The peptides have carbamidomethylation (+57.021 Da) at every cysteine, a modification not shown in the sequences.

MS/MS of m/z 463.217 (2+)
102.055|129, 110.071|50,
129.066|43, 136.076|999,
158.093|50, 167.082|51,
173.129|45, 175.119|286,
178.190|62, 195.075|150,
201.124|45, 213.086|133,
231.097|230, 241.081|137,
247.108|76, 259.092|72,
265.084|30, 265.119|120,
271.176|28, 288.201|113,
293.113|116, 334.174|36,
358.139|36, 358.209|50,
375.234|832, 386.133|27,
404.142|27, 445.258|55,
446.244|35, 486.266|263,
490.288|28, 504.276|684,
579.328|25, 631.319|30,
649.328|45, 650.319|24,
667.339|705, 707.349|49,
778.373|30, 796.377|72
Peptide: EEYESLR [high]
Molecular formula: C39H60N10O16; Cleavages seen: 6 of 6; Measured neutral mass: 924.419 Da
Assignments:
102.055|129 a1, 110.071|50 unassigned,
129.066|43 unassigned, 136.076|999 imm. Y,
158.093|50 y1-NH3, 167.082|51 unassigned,
173.129|45 int(SL-CO), 175.119|286 y1,
178.190|62 unassigned, 195.075|150 unassigned,
201.124|45 int(SL), 213.086|133 unassigned,
231.097|230 a2, 241.081|137 b2-H2O,
247.108|76 unassigned, 259.092|72 b2,
265.084|30 unassigned, 265.119|120 int(EY-CO),
271.176|28 y2-NH3, 288.201|113 y2,
293.113|116 int(EY), 334.174|36 y5^2,
358.139|36 unassigned, 358.209|50 y3-NH3,
375.234|832 y3, 386.133|27 unassigned,
404.142|27 b3-H2O, 445.258|55 unassigned,
446.244|35 unassigned, 486.266|263 y4-H2O,
490.288|28 unassigned, 504.276|684 y4,
579.328|25 unassigned, 631.319|30 unassigned,
649.328|45 y5-H2O, 650.319|24 y5-NH3,
667.339|705 y5, 707.349|49 unassigned,
778.373|30 y6-H2O, 796.377|72 y6

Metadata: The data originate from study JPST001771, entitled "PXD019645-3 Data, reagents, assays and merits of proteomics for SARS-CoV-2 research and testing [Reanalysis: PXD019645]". Sample conditions: material: cells. Proteolysis: trypsin. These spectra were measured on Orbitrap Fusion Lumos.